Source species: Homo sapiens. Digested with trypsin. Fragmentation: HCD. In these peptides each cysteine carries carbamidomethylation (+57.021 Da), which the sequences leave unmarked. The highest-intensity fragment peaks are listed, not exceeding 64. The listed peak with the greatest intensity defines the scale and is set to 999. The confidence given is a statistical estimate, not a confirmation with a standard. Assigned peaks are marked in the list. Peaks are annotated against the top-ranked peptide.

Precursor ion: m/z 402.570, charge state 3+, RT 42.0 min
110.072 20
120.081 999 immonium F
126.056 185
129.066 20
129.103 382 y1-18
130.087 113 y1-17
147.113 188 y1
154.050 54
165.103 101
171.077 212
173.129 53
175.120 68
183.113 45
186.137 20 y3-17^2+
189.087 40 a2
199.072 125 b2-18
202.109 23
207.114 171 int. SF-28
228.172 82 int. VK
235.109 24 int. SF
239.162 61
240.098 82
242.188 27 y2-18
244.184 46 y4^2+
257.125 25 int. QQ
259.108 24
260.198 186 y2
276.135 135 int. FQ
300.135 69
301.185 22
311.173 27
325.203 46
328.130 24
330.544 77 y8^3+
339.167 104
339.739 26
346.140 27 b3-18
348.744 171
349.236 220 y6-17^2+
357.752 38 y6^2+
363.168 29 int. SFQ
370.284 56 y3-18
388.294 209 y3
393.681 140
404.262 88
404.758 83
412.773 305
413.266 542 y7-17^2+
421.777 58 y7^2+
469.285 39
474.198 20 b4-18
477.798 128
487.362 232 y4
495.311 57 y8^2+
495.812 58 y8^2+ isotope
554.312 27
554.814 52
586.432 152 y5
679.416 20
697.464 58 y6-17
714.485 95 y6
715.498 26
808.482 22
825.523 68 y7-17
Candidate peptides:
1) ESFQQVVKLK [0.99]
Modifications: none
Elemental formula: C55H92N14O16
Calculated mass: 1204.6816 Da
Measured neutral mass: 1204.688 Da